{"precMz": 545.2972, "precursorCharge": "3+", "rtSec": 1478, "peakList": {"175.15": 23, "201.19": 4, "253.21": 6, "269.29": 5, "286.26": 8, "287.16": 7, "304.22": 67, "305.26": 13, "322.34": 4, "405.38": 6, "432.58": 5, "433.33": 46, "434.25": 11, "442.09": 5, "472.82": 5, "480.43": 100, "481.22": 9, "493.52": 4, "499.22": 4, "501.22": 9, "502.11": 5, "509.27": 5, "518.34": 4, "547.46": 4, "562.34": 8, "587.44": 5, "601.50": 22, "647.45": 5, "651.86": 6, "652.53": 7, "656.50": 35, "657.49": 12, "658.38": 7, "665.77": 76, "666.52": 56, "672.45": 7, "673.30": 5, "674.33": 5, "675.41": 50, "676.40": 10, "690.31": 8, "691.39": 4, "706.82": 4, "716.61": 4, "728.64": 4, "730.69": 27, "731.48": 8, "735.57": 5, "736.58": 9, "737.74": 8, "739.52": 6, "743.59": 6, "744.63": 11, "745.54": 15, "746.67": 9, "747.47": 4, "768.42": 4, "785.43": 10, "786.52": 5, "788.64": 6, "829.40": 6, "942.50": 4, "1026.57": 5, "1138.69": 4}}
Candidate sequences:
1) (+304.21)-QLELRQEEER [very high, 99%]
Mods: an iTRAQ 8-plex tag on the N-terminus
Precursor mass error: -2.5 ppm
Cleavages seen: 6 of 9
Stretches of unproven order: Q1-E3
Peak identities: {"175.15": "y1", "286.26": "y2-H2O", "304.22": "y2", "405.38": "a1", "433.33": "b1 or y3", "472.82": "b5++", "480.43": "y7++", "518.34": "a2", "562.34": "y4", "601.50": "y9++ or b7++", "647.45": "a3", "665.77": "b8++", "675.41": "b3", "676.40": "b3 M+1", "690.31": "y5", "691.39": "y5 M+1", "730.69": "b9++", "788.64": "b4", "829.40": "y6-NH3", "942.50": "y7-NH3"}

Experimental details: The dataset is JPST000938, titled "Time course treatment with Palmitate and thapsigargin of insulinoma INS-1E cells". Taxonomy: Rattus rattus. Experimental condition: material: INS-1E insulinoma cells; strain: INS-1E. The digesting enzyme was trypsin. The spectra come from LTQ Orbitrap Velos, and fragmentation was by CID. Low-resolution MS/MS; allow 0.5 m/z on fragment masses.